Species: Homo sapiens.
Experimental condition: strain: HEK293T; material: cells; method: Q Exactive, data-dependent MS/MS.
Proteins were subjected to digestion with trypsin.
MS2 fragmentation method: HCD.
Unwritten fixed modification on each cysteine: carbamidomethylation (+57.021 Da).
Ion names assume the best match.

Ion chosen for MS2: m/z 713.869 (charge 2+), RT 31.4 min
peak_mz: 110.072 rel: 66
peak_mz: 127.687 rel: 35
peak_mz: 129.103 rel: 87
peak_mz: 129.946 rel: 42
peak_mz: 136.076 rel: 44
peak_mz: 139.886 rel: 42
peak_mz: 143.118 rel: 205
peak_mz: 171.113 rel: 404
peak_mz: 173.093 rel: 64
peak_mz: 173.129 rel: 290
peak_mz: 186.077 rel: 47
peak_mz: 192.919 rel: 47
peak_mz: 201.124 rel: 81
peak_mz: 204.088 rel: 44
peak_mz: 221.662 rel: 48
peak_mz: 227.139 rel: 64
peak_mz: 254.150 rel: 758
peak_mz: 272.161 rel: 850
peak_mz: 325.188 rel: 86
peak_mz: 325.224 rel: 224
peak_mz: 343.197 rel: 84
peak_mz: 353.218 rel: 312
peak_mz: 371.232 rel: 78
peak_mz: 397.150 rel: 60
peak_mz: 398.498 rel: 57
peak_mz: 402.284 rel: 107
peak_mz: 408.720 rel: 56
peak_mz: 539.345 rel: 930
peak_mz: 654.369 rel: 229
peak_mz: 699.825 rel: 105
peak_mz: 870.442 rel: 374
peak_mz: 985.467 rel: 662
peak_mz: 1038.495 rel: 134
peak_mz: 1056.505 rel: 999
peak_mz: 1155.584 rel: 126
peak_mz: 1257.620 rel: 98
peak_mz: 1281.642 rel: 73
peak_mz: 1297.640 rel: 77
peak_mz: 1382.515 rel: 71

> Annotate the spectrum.
imm. H at 110.072, y_1-H2O at 129.103, a_2 at 143.118, b_2 at 171.113, int(AT) at 173.093, int(TV-CO) at 173.129, int(TV) at 201.124, b_3-H2O at 254.150, b_3 at 272.161, int(ATVA) at 343.197, b_4-H2O at 353.218, b_4 at 371.232, y_3 at 402.284, y_4 at 539.345, y_5 at 654.369, y_7 at 870.442, y_8 at 985.467, y_9-H2O at 1038.495, y_9 at 1056.505, y_10 at 1155.584

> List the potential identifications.
VATVADTDDHRVK, 99%